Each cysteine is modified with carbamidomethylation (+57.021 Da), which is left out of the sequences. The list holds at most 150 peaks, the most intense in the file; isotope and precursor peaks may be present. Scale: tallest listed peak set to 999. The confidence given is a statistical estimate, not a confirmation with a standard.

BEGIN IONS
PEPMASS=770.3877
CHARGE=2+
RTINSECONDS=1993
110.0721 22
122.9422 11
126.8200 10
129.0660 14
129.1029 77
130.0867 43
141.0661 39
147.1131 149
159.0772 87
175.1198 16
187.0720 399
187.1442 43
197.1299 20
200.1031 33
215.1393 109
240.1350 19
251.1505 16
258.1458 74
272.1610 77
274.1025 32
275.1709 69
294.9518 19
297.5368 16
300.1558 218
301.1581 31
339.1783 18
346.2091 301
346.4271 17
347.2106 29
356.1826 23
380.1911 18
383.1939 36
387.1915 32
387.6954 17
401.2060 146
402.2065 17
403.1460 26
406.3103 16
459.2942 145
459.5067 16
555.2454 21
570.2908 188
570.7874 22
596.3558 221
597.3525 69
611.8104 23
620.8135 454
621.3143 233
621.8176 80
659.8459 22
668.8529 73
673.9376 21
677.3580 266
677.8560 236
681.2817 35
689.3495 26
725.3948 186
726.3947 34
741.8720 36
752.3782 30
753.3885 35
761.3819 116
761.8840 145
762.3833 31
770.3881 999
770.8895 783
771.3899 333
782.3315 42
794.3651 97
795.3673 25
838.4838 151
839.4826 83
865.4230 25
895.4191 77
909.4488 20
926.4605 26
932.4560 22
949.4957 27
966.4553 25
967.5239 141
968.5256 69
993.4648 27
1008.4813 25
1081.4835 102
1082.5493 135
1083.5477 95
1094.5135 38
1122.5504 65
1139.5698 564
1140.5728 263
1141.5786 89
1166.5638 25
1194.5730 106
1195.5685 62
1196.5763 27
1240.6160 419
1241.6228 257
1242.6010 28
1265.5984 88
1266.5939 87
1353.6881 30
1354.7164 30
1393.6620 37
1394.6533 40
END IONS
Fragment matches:
* 147.1131 = y1 +K
* 275.1709 = y2 +Q
* 346.2091 = y3 +A
* 459.2942 = y4 +I
* 596.3558 = y5 +H
* 725.3948 = y6 +E
* 838.4838 = y7 +L
* 967.5239 = y8 +E
* 1082.5493 = y9 +D
* 1139.5698 = y10 +G
* 570.2908 = y10^2
* 1240.6160 = y11 +T
* 620.8135 = y11^2
* 677.3580 = y12^2 +L
* 741.8720 = y13^2 +E
* 187.0720 = b2 +GE
* 300.1558 = b3 +L
* 401.2060 = b4 +T
* 1081.4835 = b10
* 1194.5730 = b11 +I
* 1265.5984 = b12 +A
* 1393.6620 = b13 +Q
* 129.1029 = y1-18
* 130.0867 = y1-17
* 258.1458 = y2-17
* 1122.5504 = y10-17
* 611.8104 = y11-18^2
* 383.1939 = b4-18
* 555.2454 = b6-18
* 159.0772 = a2
* 272.1610 = a3
* 1166.5638 = a11
* 761.3819 = prec-18^2
* 770.3881 = prec^2
* 187.1442 = int LT-28
* 197.1299 = int LT-18
* 200.1031 = int AQ
* 215.1393 = int LT
* 251.1505 = int HI
* 274.1025 = int TGD
* 380.1911 = int LEH
* 387.1915 = int LTGD
* 403.1460 = int TGDE
* 110.0721 = Imm-H
* 301.1581 = b3 M+1
* 347.2106 = y3 M+1
* 402.2065 = b4 M+1
* 570.7874 = y10^2 M+1
* 621.3143 = y11^2 M+1
* 621.8176 = y11^2 M+2
* 677.8560 = y12^2 M+1
* 726.3947 = y6 M+1
* 761.8840 = prec-18^2 M+1
* 762.3833 = prec-18^2 M+2
* 770.8895 = prec^2 M+1
* 771.3899 = prec^2 M+2
* 839.4826 = y7 M+1
* 968.5256 = y8 M+1
* 1083.5477 = y9 M+1
* 1140.5728 = y10 M+1
* 1141.5786 = y10 M+2
* 1195.5685 = b11 M+1
* 1196.5763 = b11 M+2
* 1241.6228 = y11 M+1
* 1266.5939 = b12 M+1
* 1394.6533 = b13 M+1
Peptide candidates:
1) GELTGDELEHIAQK, 0.99
Modifications: none
Calculated monoisotopic mass: 1538.7577 Da
Share of listed intensity explained: 89%
Bond coverage: 13 of 13
Protein match: Tuftelin (TUFT1, Q9NNX1)
Species: Homo sapiens
Order not shown by the fragments: none

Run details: Taxon: Homo sapiens. Fragmentation type: HCD.